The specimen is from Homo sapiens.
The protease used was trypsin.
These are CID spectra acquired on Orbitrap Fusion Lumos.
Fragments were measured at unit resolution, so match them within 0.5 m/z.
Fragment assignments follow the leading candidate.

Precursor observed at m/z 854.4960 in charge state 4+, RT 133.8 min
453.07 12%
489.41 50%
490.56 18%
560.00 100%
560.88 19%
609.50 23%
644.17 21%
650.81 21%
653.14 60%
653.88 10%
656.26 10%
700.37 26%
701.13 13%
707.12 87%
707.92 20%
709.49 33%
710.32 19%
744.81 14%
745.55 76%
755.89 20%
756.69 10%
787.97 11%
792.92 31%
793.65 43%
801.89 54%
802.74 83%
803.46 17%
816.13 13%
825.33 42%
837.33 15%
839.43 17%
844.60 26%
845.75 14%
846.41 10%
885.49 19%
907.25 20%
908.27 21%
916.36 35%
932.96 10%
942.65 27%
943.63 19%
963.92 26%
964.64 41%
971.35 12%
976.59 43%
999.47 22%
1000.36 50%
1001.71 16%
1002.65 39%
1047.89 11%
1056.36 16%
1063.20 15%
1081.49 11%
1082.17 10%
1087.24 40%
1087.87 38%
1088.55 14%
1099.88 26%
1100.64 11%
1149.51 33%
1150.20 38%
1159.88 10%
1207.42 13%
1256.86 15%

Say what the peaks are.
* 489.41 = y2
* 885.49 = y6
* 942.65 = y7
* 707.12 = y9^2+
* 963.92 = y14^2+
* 999.47 = y15^2+
* 1056.36 = y16^2+
* 1099.88 = y17^2+
* 1149.51 = y18^2+
* 453.07 = b4^2+
* 560.00 = b6^2+
* 609.50 = b7^2+
* 653.14 = b8^2+
* 709.49 = b9^2+
* 801.89 = b11^2+
* 916.36 = b13^2+
* 825.33 = b17^3+
* 976.59 = b22^3+
* 907.25 = y13^2+ or b13-18^2+
* 490.56 = y2 isotope
* 943.63 = y7 isotope

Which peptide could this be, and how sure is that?
(tmt)-MK(tmt)GEVDVSLANVEGDLK(tmt)GPALDIK(tmt), probability 0.99

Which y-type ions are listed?
y2, y6, y7, y9, y14, y15, y16, y17 and y18.

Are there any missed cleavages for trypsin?
Yes: after K2 and K17 (2 in all).

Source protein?
Neuroblast differentiation-associated protein AHNAK (AHNAK, Q09666), residues 3233 to 3256.